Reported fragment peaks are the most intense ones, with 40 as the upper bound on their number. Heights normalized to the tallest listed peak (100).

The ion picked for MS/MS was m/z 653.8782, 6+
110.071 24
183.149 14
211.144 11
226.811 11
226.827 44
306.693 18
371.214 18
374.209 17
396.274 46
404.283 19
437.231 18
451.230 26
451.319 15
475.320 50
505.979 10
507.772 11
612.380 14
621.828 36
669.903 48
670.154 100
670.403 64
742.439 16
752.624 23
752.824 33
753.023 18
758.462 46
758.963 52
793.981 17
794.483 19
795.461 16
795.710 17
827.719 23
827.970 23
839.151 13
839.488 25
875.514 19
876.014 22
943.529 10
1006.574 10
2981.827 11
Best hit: [TMTpro]-VAHEC[Carbamidomethyl]ILDIRPLK[TMTpro]EETGISELDIAK[TMTpro]R [high]
Mods: a TMTpro tag on the N-terminus, carbamidomethylation on C5, a TMTpro tag on K13 and a TMTpro tag on K25
Share of listed intensity explained: 30%
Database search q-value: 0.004
Measured neutral mass: 3917.226 Da
Stretches of unproven order: L7-D8, I9-D22, A24-R26
Ions assigned:
110.071 24 immonium H
183.149 14 unknown
211.144 11 unknown
226.811 11 unknown
226.827 44 y3(3+)
306.693 18 b3(2+)
371.214 18 b4(2+)
374.209 17 unknown
396.274 46 y4(2+)
404.283 19 b1
437.231 18 unknown
451.230 26 b5(2+)
451.319 15 unknown
475.320 50 b2
505.979 10 unknown
507.772 11 b6(2+)
612.380 14 b3
621.828 36 b8(2+)
669.903 48 unknown
670.154 100 unknown
670.403 64 unknown
742.439 16 unknown
752.624 23 unknown
752.824 33 unknown
753.023 18 unknown
758.462 46 unknown
758.963 52 unknown
793.981 17 unknown
794.483 19 unknown
795.461 16 unknown
795.710 17 unknown
827.719 23 unknown
827.970 23 unknown
839.151 13 unknown
839.488 25 unknown
875.514 19 unknown
876.014 22 unknown
943.529 10 unknown
1006.574 10 unknown
2981.827 11 unknown

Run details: Cleavage enzyme: trypsin. The instrument in this experiment was Orbitrap Fusion Lumos.